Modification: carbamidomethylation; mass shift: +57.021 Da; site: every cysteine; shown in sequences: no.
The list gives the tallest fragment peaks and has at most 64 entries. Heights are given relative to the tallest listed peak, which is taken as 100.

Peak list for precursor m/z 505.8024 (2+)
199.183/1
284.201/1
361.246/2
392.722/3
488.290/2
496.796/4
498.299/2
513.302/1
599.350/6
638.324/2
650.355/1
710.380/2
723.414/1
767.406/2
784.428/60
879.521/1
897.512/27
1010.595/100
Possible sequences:
1. ILGQTHK[hydroxyisobutyryl]K (prob. 0.90)
Modified residues: hydroxyisobutyrylation on K7
Formula: C45H79N13O13
Mass error: -1.8 ppm
Share of listed intensity explained: 98%
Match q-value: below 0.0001
Stretches of unproven order: K7-K8
Ion assignments:
199.18: a2
284.20: b3
361.25: y2
392.72: y6²⁺
496.80: precursor-H2O²⁺
498.30: y3
513.30: b5
599.35: y4
650.36: b6
710.38: y5-NH3
767.41: y6-NH3
784.43: y6
879.52: y7-H2O
897.51: y7
1010.60: precursor

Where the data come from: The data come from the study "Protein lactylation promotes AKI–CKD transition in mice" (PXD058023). Taxon: Mus musculus. The sample: material: kidney. The proteins were cleaved with trypsin. Spectrometer: timsTOF Pro. Fragments with a clear isotope pattern were recalculated as singly charged ions.